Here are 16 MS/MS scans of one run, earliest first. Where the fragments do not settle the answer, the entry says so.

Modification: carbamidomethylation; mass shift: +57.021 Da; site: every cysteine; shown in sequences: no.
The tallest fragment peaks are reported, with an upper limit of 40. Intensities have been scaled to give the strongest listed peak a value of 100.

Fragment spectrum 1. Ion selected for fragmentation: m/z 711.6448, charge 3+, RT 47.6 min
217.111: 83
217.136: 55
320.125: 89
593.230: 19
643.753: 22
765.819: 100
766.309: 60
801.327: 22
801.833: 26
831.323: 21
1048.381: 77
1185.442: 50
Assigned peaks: {"831.323": "y7", "1048.381": "y9 +GC", "1185.442": "y10 +H", "593.230": "y10^2+", "643.753": "y11^2+ +T", "765.819": "y13^2+ +PF", "801.327": "y14^2+ +A", "320.125": "b3 +GDF", "801.833": "y14^2+ M+1"}
ID: GDFVIAPFTHGCGHCAACR (0.90)
Intensity explained: 68%
Bonds covered: 7 of 18
Observed mass: 2131.913 Da

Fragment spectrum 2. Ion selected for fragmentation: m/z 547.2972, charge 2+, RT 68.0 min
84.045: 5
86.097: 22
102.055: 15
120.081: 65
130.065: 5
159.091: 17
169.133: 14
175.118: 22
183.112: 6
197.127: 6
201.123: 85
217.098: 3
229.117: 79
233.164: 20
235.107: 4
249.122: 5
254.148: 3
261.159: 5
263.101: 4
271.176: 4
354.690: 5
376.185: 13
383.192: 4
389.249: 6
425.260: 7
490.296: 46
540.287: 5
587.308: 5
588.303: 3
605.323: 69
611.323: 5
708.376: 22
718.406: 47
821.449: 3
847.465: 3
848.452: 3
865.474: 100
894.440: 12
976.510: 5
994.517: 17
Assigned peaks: {"175.118": "y1 +R", "389.249": "y3 +TL", "490.296": "y4 +T", "605.323": "y5 +D", "718.406": "y6 +L", "865.474": "y7 +F", "994.517": "y8 +E", "229.117": "b2 +VE", "376.185": "b3 +F", "271.176": "y2-NH3", "587.308": "y5-H2O", "847.465": "y7-H2O", "848.452": "y7-NH3", "976.510": "y8-H2O", "201.123": "a2", "233.164": "int(FL-CO)", "261.159": "int(FL)", "84.045": "imm E-H2O", "86.097": "imm L/I", "102.055": "imm E", "120.081": "imm F"}
ID: VEFLDTTLR (0.99)
Intensity explained: 83%
Bonds covered: 7 of 8
Observed mass: 1092.580 Da
Likely interfering peptide: FDWTPVGEPADIHR, 3+, precursor 547.27. Ions: b2 263.101, y3 425.260, y4 540.287, y5 611.323, y6 708.376, y8 894.440

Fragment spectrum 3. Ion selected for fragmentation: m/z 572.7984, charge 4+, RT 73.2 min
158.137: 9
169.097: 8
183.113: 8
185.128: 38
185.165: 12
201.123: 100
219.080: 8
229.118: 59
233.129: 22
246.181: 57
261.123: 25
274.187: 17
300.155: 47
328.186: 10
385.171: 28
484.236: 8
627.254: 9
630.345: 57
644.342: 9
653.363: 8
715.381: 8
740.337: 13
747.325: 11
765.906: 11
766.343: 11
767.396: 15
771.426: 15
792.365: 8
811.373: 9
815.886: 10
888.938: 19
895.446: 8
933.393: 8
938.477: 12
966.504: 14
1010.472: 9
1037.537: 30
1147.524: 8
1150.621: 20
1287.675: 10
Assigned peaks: {"246.181": "y2 +VK", "630.345": "y6", "966.504": "y9 +AQH", "1037.537": "y10 +A", "1150.621": "y11 +L", "1287.675": "y12 +H", "644.342": "y12^2+", "715.381": "y14^2+ +AA", "765.906": "y15^2+ +T", "888.938": "y17^2+ +DM", "938.477": "y18^2+ +V", "185.128": "b2 +AI", "300.155": "b3 +D", "169.097": "int(PA)", "201.123": "int(ID-CO)", "229.118": "int(ID)", "328.186": "int(DLV)", "385.171": "int(PATD)", "484.236": "int(PATDV)"}
ID: AIDLVDMTAAHLAAQHPATDVK (0.99)
Intensity explained: 69%
Bonds covered: 12 of 21
Observed mass: 2287.164 Da

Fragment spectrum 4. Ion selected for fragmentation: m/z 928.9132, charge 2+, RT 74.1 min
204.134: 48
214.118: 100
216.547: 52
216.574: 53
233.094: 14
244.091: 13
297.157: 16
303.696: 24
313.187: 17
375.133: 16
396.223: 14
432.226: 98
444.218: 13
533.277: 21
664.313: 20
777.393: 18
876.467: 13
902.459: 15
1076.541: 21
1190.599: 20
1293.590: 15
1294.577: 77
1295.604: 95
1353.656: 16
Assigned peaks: {"204.134": "y2 +GK", "432.226": "y4 +PM", "533.277": "y5 +T", "664.313": "y6 +M", "777.393": "y7 +I", "876.467": "y8 +V", "1076.541": "y10 +AE", "1190.599": "y11 +N", "1353.656": "y12 +Y", "375.133": "b3 +MEN", "233.094": "a2"}
ID: MENEYNAEVIMTPMGK (0.99)
Intensity explained: 38%
Bonds covered: 10 of 15
Observed mass: 1855.812 Da

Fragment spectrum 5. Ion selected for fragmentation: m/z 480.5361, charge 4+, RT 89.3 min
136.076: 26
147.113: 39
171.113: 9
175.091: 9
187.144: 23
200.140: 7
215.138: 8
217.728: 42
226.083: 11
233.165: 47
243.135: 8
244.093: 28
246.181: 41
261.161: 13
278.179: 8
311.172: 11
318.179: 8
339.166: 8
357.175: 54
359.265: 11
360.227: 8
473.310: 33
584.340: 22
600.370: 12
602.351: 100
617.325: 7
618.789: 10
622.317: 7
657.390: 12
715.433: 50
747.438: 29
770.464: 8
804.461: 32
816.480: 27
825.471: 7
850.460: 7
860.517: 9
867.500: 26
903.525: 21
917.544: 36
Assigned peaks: {"147.113": "y1 +K", "246.181": "y2 +V", "359.265": "y3 +L", "473.310": "y4 +N", "602.351": "y5 +E", "715.433": "y6 +L", "816.480": "y7 +T", "903.525": "y8 +S", "600.370": "b5", "747.438": "b6 +F", "860.517": "b7 +I", "917.544": "b8 +G", "584.340": "y5-H2O", "171.113": "b3-NH3^2+", "187.144": "int(TL-CO)", "215.138": "int(TL)", "226.083": "int(EN-H2O)", "233.165": "int(LF-CO)", "243.135": "int(EL)", "244.093": "int(EN)", "261.161": "int(LF)", "318.179": "int(FIG)", "339.166": "int(LEN-H2O)", "357.175": "int(LEN)"}
ID: KKTELFIGVSTLENLVK (0.99)
Intensity explained: 74%
Bonds covered: 12 of 16
Observed mass: 1918.115 Da

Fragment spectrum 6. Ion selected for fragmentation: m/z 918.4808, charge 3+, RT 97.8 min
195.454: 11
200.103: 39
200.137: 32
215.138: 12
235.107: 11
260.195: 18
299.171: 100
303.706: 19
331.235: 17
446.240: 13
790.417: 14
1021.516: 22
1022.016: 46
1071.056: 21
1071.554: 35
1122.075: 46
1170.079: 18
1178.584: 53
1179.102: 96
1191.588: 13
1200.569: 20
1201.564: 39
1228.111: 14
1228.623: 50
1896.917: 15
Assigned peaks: {"260.195": "y2 +IK", "331.235": "y3 +A", "1021.516": "y17^2+", "1071.056": "y18^2+ +V", "1178.584": "y20^2+ +NT", "299.171": "b3 +VAQ", "1170.079": "y20-NH3^2+", "1022.016": "y17^2+ M+1", "1071.554": "y18^2+ M+1"}
ID: VAQVNTVDINEVLERQNEIEEAIK (0.90)
Intensity explained: 43%
Bonds covered: 6 of 23
Observed mass: 2752.421 Da

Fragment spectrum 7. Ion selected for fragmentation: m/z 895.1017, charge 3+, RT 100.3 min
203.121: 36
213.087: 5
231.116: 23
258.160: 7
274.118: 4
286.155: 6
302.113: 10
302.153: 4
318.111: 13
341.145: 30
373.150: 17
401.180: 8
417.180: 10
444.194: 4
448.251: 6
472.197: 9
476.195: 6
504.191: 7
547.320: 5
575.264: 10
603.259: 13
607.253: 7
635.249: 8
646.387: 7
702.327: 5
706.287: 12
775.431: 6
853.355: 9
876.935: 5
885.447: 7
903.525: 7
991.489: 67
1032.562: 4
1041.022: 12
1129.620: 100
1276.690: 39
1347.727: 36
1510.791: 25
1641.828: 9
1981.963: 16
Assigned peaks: {"448.251": "y4", "547.320": "y5 +V", "646.387": "y6 +V", "775.431": "y7 +E", "903.525": "y8 +K", "1032.562": "y9 +E", "1129.620": "y10 +P", "1276.690": "y11 +F", "1347.727": "y12 +A", "1510.791": "y13 +Y", "1641.828": "y14 +M", "885.447": "y15^2+ +Q", "1981.963": "y17 +PD", "991.489": "y17^2+", "1041.022": "y18^2+ +V", "231.116": "b2 +VM", "302.153": "b3 +A", "417.180": "b4 +D", "603.259": "b5 +W", "702.327": "b6 +V", "876.935": "y15-NH3^2+", "203.121": "a2", "575.264": "a5", "213.087": "int(PD)", "258.160": "int(WV-CO)", "274.118": "int(DW-CO)", "286.155": "int(WV)", "302.113": "int(DW)", "318.111": "int(MAD)", "341.145": "int(PDQ)", "373.150": "int(ADW)", "401.180": "int(DWV)", "504.191": "int(MADW)", "635.249": "int(PDQMY)", "706.287": "int(PDQMYA)"}
ID: VMADWVPDQMYAFPEKEVVTATR (0.99)
Intensity explained: 94%
Bonds covered: 17 of 22
Observed mass: 2682.283 Da

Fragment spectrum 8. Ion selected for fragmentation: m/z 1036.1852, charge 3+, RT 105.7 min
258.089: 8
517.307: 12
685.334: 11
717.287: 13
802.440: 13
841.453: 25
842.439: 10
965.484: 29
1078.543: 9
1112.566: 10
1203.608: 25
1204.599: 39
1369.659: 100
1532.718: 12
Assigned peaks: {"517.307": "y4", "802.440": "y7 +GID", "1112.566": "y9 +FY", "1369.659": "y11 +PC", "685.334": "y11^2+", "1532.718": "y12 +Y", "965.484": "b10", "1078.543": "b11 +I", "1204.599": "b13-H2O", "258.089": "int(PC)"}
ID: EAGATEVHVAIGSPALAYPCFYGIDIQTR (0.90)
Intensity explained: 77%
Bonds covered: 7 of 28
Observed mass: 3105.534 Da

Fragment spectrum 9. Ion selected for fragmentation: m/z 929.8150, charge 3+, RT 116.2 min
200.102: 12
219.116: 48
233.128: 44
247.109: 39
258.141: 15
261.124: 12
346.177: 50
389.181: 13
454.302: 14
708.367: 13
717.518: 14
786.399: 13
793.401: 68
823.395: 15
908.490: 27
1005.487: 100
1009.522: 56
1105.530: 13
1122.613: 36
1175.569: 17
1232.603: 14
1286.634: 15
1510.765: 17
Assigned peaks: {"708.367": "y6", "908.490": "y8 +SL", "1009.522": "y9 +T", "1122.613": "y10 +L", "1510.765": "y13 +PYQ", "247.109": "b2 +M(+15.99)V", "346.177": "b3 +V", "823.395": "b7", "258.141": "y2-NH3", "219.116": "a2", "200.102": "int(AQ)", "233.128": "int(PY-CO)", "261.124": "int(PY)", "389.181": "int(PYQ)"}
ID: M(+15.99)VVISNYLINNPYQLTSLNTFAQK (0.90)
Intensity explained: 60%
Bonds covered: 8 of 23
Observed mass: 2786.423 Da

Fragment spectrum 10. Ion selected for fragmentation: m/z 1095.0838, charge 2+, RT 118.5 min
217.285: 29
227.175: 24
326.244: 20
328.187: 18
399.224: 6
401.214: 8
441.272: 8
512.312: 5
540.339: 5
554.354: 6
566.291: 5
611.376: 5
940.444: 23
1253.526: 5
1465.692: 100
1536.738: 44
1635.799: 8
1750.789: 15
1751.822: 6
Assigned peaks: {"401.214": "y3 +PER", "940.444": "y7", "1465.692": "y12", "1536.738": "y13 +A", "1635.799": "y14 +V", "227.175": "b2 +II", "326.244": "b3 +V", "554.354": "b5 +ID", "328.187": "int(VID)", "399.224": "int(IDVA)", "441.272": "int(IVID)"}
ID: IIVIDVAPAEIDTYFQPER (0.90)
Intensity explained: 78%
Bonds covered: 7 of 18
Observed mass: 2188.153 Da

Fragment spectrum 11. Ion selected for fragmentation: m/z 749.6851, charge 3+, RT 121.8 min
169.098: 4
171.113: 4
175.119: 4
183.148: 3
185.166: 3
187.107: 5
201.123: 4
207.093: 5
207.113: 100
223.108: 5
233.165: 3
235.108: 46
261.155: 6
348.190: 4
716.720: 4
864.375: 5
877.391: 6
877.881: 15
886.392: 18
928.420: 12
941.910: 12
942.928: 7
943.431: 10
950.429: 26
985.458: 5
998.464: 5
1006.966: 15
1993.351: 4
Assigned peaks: {"886.392": "y15^2+", "950.429": "y17^2+ +AG", "1006.966": "y18^2+ +L", "235.108": "b2 +AY", "348.190": "b3 +L", "877.391": "y15-H2O^2+", "877.881": "y15-NH3^2+", "941.910": "y17-NH3^2+", "998.464": "y18-NH3^2+", "207.113": "a2"}
ID: AYLAGASAQYESEVVYHNM(+15.99)K (0.60)
Observed mass: 2246.033 Da

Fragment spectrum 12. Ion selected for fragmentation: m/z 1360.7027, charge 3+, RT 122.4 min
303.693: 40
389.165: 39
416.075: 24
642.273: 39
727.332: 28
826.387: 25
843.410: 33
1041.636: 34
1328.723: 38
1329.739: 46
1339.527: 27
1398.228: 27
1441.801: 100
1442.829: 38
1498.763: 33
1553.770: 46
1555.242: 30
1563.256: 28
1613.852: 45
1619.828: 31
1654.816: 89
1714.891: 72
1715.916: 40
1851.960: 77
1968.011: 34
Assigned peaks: {"1041.636": "y9", "1851.960": "y17", "1398.228": "y26^2+", "1498.763": "y28^2+ +NS", "389.165": "b4", "843.410": "b9", "1553.770": "y29-H2O^2+", "642.273": "b7-NH3", "826.387": "b9-NH3"}
ID: VSSDVGNIAIQNSSLSDIDVVDHTGDISAENLTVLNLVR (0.60)
Observed mass: 4079.086 Da

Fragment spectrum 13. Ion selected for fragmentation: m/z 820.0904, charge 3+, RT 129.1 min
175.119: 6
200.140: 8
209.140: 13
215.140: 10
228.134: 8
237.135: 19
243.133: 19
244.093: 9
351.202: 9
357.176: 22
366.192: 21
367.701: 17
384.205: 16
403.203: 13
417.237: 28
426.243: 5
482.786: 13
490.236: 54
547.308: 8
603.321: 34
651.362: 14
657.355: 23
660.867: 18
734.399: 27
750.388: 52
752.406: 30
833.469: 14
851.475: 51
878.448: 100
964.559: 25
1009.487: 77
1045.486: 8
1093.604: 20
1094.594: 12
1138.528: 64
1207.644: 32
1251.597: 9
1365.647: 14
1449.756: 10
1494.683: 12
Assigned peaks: {"175.119": "y1 +R", "403.203": "y3 +NN", "490.236": "y4 +S", "603.321": "y5 +L", "750.388": "y6 +F", "878.448": "y8 +GA", "1009.487": "y9 +M", "1138.528": "y10 +E", "1365.647": "y12 +NL", "1494.683": "y13 +E", "237.135": "b2 +HV", "384.205": "b3 +F", "651.362": "b6 +PGL", "752.406": "b7 +T", "851.475": "b8 +V", "426.243": "b8^2+", "964.559": "b9 +L", "482.786": "b9^2+", "1093.604": "b10 +E", "547.308": "b10^2+", "1207.644": "b11 +N", "660.867": "b12^2+ +L", "1449.756": "b13 +E", "366.192": "b3-H2O", "734.399": "b7-H2O", "367.701": "b7-H2O^2+", "833.469": "b8-H2O", "417.237": "b8-H2O^2+", "209.140": "a2", "200.140": "int(NL-CO)", "215.140": "int(LT)", "228.134": "int(NL)", "243.133": "int(LE)", "244.093": "int(EN)", "357.176": "int(LEN)"}
ID: HVFPGLTVLENLEMGAFLSNNR (0.99)
Intensity explained: 93%
Bonds covered: 16 of 21
Observed mass: 2457.249 Da

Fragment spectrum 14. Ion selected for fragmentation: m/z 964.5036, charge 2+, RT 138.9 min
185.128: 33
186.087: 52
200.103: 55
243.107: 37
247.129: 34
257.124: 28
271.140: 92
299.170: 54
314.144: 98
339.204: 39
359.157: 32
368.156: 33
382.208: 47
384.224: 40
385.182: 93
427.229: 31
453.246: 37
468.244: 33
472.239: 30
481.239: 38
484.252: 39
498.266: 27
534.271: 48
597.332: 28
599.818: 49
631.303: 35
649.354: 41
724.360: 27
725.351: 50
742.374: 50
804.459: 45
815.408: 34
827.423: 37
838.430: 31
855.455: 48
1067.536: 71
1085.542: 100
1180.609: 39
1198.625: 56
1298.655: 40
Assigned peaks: {"247.129": "y2 +LD", "631.303": "y7", "200.103": "b2 +QA", "271.140": "b3 +A", "384.224": "b4 +I", "742.374": "b7 +TQE", "855.455": "b8 +I", "1085.542": "b10 +TE", "1198.625": "b11 +I", "1298.655": "y13-NH3", "468.244": "b5-NH3", "724.360": "b7-H2O", "725.351": "b7-NH3", "838.430": "b8-NH3", "1067.536": "b10-H2O", "1180.609": "b11-H2O", "185.128": "int(AI)", "186.087": "int(AN)", "243.107": "int(GAN)", "257.124": "int(ANA)", "299.170": "int(NAL)", "314.144": "int(AGAN)", "359.157": "int(TQE)", "472.239": "int(ITQE)"}
ID: QAAITQEITEIVAGANALD (0.99)
Intensity explained: 64%
Bonds covered: 9 of 18
Observed mass: 1926.993 Da

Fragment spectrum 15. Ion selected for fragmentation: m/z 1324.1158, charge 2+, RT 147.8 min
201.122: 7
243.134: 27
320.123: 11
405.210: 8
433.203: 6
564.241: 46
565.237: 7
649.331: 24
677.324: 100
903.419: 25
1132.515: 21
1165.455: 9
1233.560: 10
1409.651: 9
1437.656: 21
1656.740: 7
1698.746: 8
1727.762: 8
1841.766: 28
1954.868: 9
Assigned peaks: {"564.241": "b4", "677.324": "b5 +L", "903.419": "b7 +PE", "1132.515": "b9 +TQ", "1233.560": "b10 +T", "1437.656": "b12 +GF", "1841.766": "b16", "1954.868": "b17 +L", "243.134": "y2-H2O", "1727.762": "y16-NH3", "1409.651": "a12", "320.123": "int(FGD)", "433.203": "int(DLFG)"}
ID: RDYELPETQTGFSMADLFGDIEL (0.90)
Intensity explained: 82%
Bonds covered: 8 of 22
Observed mass: 2646.217 Da

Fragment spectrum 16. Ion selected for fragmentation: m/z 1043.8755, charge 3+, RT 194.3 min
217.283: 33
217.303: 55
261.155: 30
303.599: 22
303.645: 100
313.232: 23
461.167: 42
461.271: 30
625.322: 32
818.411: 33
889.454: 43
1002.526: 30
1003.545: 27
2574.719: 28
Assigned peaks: {"261.155": "y2 +NK", "461.271": "y4 +SI", "818.411": "y7 +DLE", "889.454": "y8 +A", "461.167": "b4-H2O"}
ID: ESDFVDPIADIETINLELILADLESINK (0.60)
Observed mass: 3128.605 Da

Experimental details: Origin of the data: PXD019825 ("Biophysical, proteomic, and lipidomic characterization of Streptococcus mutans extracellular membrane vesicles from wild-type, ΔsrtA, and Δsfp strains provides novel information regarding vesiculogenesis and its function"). The sample under study is from Streptococcus mutans serotype C. Peptides were produced with trypsin as the protease. The measurements were made on Q Exactive HF.